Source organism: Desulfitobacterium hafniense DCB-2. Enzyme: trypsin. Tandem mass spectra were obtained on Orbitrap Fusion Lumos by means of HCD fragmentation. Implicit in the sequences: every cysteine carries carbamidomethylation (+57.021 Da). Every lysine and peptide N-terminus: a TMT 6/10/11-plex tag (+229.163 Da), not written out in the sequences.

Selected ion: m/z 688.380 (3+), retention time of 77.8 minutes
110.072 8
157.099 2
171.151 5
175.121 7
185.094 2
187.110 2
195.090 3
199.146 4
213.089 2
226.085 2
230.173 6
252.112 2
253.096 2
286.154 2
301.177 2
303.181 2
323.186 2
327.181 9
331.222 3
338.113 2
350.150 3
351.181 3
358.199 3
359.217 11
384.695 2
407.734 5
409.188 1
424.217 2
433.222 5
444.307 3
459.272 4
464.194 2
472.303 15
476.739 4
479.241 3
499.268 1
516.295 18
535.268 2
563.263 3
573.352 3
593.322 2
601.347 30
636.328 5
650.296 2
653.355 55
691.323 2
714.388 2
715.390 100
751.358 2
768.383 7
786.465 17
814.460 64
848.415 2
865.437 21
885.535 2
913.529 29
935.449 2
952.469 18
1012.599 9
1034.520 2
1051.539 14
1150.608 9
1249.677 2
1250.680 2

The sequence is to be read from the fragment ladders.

Since the precursor at m/z 688.380 has charge 3+, its neutral mass is 2062.118 Da.

Reading the y ions from the C-terminus, with water plus a proton (19.018) as the start:
y1 175.121: +156.103 = R
y2 303.181: +128.060 = Q
y ion 459.272: +156.091 = perhaps R, or G + V (order unknown)
y ion 516.295: +57.023 = G
y ion 653.355: +137.060 = H
y ion 768.383: +115.028 = D
y ion 865.437: +97.054 = P
y ion 952.469: +87.032 = S
y ion 1051.539: +99.070 = V
y ion 1150.608: +99.069 = V
y ion 1249.677: +99.069 = V
From: last y ion; to: whole peptide (MH+); difference: 813.45 = unidentified residues

b ions read from the N-terminal end; the starting point is a proton (1.007):
b1 359.217: +358.210 = E with the terminal +229.16
b2 472.303: +113.086 = L/I
b3 601.347: +129.044 = E
b4 715.390: +114.043 = N
b5 814.460: +99.070 = V
b6 913.529: +99.069 = V
b7 1012.599: +99.070 = V

That gives ELENVVVVSPDHG<gap 156.091>QR; these steps do not settle the rest. L is written for L/I.

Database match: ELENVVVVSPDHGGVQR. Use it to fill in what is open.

156.091: GV, 156.090 by calculation
Whole peptide: calculated 2062.101 Da, measured 2062.118.

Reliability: 0.99
Peak assignments: 110.072 is immonium H | 157.099 is internal GV | 171.151 is internal VV-CO | 175.121 is y1 | 185.094 is internal SP | 187.110 is internal VS | 195.090 is internal HG | 199.146 is internal VV | 213.089 is internal PD | 230.173 is intact tag | 252.112 is internal HGG | 253.096 is internal DH | 286.154 is y2-NH3 | 303.181 is y2 | 327.181 is y6(2+) | 331.222 is a1 | 350.150 is internal PDH | 351.181 is internal HGGV | 359.217 is b1 | 384.695 is y7(2+) | 424.217 is y8-H2O(2+) | 433.222 is y8(2+) | 444.307 is a2 | 459.272 is y4 | 464.194 is internal PDHGG | 472.303 is b2 | 476.739 is y9(2+) | 499.268 is y5-NH3 | 516.295 is y5 | 563.263 is internal PDHGGV | 573.352 is a3 | 601.347 is b3 | 636.328 is y6-NH3 | 653.355 is y6 | 715.390 is b4 | 751.358 is y7-NH3 | 768.383 is y7 | 786.465 is a5 | 814.460 is b5 | 848.415 is y8-NH3 | 865.437 is y8 | 885.535 is a6 | 913.529 is b6 | 935.449 is y9-NH3 | 952.469 is y9 | 1012.599 is b7 | 1034.520 is y10-NH3 | 1051.539 is y10 | 1150.608 is y11 | 1249.677 is y12 | 1250.680 is y12 isotope